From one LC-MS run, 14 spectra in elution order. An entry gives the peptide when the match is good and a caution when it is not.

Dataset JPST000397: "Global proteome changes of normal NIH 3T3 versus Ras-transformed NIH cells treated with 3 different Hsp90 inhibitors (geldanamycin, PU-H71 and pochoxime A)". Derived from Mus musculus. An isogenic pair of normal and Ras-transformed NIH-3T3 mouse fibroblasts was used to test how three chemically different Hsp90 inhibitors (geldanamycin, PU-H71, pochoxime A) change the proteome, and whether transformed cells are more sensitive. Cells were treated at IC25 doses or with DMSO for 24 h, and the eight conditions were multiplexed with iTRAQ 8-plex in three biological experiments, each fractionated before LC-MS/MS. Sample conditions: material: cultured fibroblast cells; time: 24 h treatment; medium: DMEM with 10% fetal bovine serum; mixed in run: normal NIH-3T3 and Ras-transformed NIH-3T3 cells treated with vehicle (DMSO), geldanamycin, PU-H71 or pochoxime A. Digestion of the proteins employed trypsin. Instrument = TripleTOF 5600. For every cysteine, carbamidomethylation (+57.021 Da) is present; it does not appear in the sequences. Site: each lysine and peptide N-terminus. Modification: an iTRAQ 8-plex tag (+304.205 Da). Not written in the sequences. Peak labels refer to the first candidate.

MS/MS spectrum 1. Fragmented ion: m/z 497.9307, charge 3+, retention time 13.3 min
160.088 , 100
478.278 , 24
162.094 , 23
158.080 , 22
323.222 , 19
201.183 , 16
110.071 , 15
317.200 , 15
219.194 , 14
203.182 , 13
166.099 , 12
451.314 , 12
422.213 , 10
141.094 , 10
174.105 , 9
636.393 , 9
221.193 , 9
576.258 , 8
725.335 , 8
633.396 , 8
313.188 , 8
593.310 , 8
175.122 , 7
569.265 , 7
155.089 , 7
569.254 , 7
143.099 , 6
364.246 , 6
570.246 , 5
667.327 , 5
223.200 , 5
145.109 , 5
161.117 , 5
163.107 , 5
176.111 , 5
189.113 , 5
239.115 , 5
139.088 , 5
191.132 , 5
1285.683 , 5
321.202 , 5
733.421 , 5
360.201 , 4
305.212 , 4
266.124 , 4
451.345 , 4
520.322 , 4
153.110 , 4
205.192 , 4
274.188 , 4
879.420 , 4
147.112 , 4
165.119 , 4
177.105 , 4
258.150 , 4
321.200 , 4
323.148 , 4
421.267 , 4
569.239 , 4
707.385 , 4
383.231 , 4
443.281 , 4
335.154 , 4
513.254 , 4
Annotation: none
Peptide call: not identified

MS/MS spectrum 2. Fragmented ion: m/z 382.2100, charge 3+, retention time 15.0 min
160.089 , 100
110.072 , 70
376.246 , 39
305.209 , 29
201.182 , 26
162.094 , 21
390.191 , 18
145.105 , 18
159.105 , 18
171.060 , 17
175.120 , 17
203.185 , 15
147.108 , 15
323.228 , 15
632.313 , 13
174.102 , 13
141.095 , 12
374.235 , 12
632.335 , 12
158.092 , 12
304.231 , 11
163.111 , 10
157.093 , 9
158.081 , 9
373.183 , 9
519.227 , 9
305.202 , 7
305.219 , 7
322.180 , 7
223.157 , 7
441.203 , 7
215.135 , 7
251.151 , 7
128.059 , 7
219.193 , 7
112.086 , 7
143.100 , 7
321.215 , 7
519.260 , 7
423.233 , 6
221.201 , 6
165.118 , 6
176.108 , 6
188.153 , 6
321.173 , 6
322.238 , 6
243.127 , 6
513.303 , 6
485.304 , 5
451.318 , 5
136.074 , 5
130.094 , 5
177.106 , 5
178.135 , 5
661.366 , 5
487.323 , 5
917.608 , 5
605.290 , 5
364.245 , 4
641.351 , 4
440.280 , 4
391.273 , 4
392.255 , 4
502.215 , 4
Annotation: none
Peptide call: not identified

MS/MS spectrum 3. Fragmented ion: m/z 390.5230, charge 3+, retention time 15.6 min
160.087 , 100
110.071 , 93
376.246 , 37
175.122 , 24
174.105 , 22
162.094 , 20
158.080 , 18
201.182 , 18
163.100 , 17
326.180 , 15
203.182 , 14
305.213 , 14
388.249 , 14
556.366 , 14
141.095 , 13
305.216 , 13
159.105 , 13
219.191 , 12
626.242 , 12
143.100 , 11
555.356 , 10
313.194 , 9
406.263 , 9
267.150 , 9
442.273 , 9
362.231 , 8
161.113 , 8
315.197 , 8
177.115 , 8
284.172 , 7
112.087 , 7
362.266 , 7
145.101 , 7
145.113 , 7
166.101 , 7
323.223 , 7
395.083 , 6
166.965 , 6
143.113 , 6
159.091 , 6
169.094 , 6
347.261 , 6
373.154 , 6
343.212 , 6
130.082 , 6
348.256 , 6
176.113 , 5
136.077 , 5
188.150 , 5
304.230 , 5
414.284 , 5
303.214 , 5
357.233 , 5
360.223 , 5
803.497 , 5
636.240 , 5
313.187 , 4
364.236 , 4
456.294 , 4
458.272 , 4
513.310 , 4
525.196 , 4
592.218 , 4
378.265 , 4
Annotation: none
Peptide call: unidentified

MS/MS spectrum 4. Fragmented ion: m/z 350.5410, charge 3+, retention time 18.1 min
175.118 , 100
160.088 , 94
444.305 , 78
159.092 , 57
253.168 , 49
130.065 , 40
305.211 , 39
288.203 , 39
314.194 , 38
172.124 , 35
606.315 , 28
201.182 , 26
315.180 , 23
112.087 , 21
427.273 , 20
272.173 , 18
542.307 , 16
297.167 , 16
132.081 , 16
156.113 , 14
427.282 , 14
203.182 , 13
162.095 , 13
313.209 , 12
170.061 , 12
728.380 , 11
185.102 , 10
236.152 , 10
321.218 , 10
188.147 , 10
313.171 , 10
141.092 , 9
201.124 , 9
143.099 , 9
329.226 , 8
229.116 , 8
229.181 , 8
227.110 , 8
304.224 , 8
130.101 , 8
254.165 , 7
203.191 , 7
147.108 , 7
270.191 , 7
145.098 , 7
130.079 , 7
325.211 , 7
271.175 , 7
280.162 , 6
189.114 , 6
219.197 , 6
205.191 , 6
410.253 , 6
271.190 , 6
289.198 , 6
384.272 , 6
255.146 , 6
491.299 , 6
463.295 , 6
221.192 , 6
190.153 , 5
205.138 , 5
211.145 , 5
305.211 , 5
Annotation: none
Peptide call: no reliable match

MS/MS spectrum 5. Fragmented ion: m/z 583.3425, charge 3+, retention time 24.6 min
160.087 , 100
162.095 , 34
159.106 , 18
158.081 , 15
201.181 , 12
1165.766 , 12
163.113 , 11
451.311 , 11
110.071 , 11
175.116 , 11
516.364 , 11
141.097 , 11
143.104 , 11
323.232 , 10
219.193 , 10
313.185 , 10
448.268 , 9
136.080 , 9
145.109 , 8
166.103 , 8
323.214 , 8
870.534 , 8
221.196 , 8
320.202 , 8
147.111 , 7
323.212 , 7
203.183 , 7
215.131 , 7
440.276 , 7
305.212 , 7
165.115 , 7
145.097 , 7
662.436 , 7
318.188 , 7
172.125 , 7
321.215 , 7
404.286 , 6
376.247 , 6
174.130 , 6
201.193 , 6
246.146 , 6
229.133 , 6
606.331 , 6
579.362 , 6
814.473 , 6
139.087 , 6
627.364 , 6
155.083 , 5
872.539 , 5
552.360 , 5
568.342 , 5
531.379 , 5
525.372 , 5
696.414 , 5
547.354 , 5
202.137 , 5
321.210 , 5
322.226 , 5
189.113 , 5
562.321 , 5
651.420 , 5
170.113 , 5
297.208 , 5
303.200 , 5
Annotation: none
Peptide call: no reliable match

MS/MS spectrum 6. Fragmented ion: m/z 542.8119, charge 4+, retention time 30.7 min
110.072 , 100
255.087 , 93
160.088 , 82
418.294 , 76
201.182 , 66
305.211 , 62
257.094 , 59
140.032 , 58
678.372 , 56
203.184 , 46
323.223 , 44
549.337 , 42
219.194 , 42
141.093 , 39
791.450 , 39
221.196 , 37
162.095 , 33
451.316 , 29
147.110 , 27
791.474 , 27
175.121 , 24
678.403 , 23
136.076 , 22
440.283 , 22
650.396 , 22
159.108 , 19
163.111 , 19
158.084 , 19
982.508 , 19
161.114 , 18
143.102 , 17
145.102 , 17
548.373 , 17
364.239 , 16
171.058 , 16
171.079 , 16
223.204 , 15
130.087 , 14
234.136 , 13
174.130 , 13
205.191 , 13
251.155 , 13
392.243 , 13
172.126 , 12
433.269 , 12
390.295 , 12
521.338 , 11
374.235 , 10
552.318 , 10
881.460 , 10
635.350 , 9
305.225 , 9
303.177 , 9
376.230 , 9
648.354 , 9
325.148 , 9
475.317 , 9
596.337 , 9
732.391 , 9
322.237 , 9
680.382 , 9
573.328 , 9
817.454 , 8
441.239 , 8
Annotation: none
Peptide call: not identified

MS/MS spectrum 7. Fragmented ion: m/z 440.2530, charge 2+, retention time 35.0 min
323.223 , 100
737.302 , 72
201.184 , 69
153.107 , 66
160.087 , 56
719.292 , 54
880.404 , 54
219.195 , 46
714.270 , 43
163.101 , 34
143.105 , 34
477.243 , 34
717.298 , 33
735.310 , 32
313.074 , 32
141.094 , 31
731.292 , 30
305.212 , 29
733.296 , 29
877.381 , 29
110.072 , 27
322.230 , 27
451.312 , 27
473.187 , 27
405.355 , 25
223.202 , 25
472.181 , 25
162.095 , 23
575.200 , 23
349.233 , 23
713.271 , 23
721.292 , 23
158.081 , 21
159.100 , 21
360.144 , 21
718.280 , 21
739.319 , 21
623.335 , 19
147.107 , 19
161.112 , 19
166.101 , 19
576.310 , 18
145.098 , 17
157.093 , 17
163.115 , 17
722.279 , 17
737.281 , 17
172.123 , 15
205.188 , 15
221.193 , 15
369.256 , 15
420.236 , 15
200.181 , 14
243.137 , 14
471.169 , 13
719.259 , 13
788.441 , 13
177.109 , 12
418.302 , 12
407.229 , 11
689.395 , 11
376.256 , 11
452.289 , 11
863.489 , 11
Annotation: none
Peptide call: no confident match

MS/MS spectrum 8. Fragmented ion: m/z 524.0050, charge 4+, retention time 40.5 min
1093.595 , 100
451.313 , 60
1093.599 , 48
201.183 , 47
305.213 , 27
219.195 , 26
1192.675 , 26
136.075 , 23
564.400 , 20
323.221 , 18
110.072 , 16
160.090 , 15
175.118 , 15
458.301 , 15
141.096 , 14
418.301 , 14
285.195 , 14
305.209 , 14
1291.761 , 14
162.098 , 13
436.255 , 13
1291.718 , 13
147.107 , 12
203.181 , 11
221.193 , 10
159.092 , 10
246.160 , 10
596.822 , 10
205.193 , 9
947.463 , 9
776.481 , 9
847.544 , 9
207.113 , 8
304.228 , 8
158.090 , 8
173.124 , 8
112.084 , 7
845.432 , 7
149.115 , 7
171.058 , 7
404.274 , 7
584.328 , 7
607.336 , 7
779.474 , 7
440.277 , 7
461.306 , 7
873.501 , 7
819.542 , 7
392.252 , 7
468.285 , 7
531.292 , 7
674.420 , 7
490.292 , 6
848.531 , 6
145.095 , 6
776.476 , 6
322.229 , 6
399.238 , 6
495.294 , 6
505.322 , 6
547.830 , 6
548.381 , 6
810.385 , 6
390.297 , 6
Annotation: none
Peptide call: no confident match

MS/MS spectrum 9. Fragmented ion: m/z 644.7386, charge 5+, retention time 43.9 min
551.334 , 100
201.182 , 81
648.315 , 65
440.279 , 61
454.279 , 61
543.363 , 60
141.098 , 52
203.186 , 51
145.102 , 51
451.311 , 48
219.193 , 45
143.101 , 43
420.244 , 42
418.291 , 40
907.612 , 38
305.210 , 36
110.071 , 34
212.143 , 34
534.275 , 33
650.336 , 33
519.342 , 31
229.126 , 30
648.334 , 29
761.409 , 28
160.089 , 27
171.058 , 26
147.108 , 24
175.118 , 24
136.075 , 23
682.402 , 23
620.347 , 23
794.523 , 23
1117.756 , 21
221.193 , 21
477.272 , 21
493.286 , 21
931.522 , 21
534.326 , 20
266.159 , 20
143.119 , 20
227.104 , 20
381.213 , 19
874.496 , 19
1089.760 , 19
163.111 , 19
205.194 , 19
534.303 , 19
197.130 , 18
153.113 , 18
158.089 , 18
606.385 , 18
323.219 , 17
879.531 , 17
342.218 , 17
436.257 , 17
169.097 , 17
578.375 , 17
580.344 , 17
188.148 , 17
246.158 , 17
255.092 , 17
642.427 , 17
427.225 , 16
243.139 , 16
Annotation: none
Peptide call: no reliable match

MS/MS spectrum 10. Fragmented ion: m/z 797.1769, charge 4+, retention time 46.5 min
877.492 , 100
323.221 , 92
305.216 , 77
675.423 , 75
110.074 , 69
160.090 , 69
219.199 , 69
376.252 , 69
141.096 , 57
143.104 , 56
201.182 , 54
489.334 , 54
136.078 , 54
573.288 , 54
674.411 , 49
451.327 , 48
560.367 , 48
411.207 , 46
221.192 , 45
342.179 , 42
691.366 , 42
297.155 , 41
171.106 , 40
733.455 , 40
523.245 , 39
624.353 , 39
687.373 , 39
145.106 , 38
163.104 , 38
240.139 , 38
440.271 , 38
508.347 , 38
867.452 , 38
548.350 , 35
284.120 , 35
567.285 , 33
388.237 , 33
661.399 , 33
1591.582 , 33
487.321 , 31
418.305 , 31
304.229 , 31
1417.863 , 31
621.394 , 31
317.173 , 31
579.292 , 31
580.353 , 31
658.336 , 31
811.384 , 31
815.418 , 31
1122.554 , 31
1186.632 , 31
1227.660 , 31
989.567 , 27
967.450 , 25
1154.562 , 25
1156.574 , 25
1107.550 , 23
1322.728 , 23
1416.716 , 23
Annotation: none
Peptide call: unidentified

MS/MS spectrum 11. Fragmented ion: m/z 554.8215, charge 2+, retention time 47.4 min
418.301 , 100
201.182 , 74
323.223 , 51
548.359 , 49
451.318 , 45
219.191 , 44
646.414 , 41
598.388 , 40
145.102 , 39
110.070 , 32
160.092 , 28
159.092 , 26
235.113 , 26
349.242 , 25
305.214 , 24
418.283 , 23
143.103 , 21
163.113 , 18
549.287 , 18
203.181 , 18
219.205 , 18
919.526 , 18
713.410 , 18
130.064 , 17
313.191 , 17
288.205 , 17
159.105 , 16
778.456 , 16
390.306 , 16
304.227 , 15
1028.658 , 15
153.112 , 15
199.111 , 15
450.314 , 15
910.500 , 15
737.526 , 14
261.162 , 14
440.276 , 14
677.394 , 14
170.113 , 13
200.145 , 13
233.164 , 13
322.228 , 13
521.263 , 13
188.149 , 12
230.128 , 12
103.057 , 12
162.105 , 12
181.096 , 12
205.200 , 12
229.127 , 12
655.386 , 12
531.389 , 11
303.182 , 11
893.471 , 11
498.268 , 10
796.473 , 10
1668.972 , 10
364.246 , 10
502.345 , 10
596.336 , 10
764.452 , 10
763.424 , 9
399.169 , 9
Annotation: none
Peptide call: not identified

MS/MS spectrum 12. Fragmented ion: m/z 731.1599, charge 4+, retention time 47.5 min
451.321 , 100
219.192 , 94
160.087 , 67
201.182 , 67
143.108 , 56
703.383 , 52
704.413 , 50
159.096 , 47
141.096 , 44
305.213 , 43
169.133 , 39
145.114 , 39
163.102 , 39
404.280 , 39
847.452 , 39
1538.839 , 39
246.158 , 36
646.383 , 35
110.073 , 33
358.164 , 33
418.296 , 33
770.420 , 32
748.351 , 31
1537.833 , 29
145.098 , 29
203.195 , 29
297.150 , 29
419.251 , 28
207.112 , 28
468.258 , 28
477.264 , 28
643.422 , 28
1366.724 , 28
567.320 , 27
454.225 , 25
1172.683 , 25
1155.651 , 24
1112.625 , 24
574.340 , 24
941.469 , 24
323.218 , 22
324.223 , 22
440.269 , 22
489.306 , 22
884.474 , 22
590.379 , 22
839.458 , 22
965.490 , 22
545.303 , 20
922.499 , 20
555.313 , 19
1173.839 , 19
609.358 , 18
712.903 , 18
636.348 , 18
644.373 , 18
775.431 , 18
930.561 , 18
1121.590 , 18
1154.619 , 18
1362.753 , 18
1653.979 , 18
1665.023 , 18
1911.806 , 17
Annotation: none
Peptide call: not identified

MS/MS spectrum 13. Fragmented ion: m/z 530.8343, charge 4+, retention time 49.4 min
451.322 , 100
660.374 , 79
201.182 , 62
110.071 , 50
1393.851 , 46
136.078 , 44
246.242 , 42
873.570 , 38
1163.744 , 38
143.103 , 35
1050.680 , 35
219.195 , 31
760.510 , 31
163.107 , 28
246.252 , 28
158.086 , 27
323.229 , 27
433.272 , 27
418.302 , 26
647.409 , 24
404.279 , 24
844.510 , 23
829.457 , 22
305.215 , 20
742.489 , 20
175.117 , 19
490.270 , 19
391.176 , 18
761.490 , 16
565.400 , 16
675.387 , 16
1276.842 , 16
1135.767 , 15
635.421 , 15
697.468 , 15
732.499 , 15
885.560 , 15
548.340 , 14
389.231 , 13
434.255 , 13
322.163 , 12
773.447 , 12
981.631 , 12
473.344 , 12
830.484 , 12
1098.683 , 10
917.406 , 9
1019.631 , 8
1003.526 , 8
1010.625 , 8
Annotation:
- 175.117: y1
- 404.279: b1
- 490.270: y4
- 660.374: y6
- 773.447: y7
- 1050.680: b4
- 1135.767: a5
- 1163.744: b5
- 1276.842: b6
Peptide call: VVDKLLALGLVSER [very likely]

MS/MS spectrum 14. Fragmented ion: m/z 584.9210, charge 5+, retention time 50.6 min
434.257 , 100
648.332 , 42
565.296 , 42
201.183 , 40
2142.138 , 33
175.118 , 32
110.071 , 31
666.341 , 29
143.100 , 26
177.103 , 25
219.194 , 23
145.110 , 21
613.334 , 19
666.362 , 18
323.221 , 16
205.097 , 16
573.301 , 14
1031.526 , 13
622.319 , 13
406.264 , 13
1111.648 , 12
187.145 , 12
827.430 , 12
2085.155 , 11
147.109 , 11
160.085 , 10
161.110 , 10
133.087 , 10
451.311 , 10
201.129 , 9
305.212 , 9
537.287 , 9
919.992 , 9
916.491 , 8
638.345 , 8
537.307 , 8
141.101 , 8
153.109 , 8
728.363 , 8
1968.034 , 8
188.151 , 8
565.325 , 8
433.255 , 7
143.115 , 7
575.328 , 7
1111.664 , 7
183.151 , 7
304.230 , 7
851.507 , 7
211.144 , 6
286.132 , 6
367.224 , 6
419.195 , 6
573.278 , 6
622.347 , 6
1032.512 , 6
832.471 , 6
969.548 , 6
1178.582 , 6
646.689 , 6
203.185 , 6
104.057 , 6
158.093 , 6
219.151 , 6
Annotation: none
Peptide call: none found